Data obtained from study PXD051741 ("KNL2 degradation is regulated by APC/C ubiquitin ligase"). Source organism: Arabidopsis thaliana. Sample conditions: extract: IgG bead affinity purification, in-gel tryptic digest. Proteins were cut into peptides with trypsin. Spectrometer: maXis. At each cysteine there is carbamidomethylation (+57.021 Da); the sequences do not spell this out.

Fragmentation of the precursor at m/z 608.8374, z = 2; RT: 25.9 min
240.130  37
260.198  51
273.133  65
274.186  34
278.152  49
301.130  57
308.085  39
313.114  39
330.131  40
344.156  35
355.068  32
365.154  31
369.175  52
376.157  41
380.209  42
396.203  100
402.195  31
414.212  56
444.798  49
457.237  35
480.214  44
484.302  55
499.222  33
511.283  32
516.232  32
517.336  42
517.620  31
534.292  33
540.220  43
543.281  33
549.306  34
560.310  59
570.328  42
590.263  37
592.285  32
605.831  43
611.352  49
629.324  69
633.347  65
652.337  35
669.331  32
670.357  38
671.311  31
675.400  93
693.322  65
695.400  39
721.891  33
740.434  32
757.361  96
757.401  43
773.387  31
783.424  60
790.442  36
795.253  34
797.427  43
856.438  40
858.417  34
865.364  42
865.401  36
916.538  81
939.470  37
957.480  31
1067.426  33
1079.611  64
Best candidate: HYLQSAGVTIK (99%)
PTMs: none | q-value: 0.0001 | Measured neutral mass: 1215.660 Da
Peak identities:
| m/z | ion |
|---|---|
| 260.198 | y2 |
| 273.133 | a2 |
| 301.130 | b2 |
| 344.156 | int QSAG |
| 396.203 | b3-H2O |
| 414.212 | b3 |
| 517.336 | y5 |
| 675.400 | y7 |
| 757.361 | b7 |
| 856.438 | b8 |
| 916.538 | y9 |
| 939.470 | b9-H2O |
| 957.480 | b9 |
| 1079.611 | y10 |